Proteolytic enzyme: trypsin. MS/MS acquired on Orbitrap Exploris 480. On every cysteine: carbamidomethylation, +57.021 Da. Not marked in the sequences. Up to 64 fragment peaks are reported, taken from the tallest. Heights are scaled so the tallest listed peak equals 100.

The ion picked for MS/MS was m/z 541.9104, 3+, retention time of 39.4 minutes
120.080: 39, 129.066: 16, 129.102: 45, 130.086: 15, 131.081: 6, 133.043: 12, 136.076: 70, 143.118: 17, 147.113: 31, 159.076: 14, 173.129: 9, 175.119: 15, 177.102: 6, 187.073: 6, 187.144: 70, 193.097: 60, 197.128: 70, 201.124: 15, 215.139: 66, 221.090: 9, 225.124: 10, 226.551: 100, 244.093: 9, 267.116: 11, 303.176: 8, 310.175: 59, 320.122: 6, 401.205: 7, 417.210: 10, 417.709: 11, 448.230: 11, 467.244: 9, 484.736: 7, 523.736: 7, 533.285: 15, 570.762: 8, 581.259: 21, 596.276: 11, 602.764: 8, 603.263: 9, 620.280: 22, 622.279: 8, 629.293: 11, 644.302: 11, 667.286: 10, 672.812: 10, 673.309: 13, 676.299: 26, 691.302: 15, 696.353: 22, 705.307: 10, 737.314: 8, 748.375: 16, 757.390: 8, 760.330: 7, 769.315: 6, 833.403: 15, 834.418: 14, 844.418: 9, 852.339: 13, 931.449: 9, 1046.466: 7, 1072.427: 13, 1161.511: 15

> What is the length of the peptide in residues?
14 residues in total.

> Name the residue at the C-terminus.
K = lysine.

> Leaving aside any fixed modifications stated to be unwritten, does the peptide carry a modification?
No, nothing to report.

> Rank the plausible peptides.
EIGYDDSSKGFDYK
Probability correct: 99%
Could also be: none in contention

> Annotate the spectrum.
147.113 [y_1]; 310.175 [y_2]; 629.293 [y_5]; 757.390 [y_6]; 844.418 [y_7]; 931.449 [y_8]; 1046.466 [y_9]; 523.736 [y_9(2+)]; 1161.511 [y_10]; 581.259 [y_10(2+)]; 691.302 [y_12(2+)]; 129.102 [y_1-18]; 130.086 [y_1-17]; 225.124 [b_2-18]; 215.139 [a_2]; 320.122 [internal GFD]; 120.080 [imm F]; 136.076 [imm Y]
Further peaks fit a co-eluting peptide: TGICGSDVHYMVAGR (3+), giving 159.076 [b_2]; 175.119 [y_1]; 303.176 [y_3]; 533.285 [y_5]; 696.353 [y_6]; 833.403 [y_7]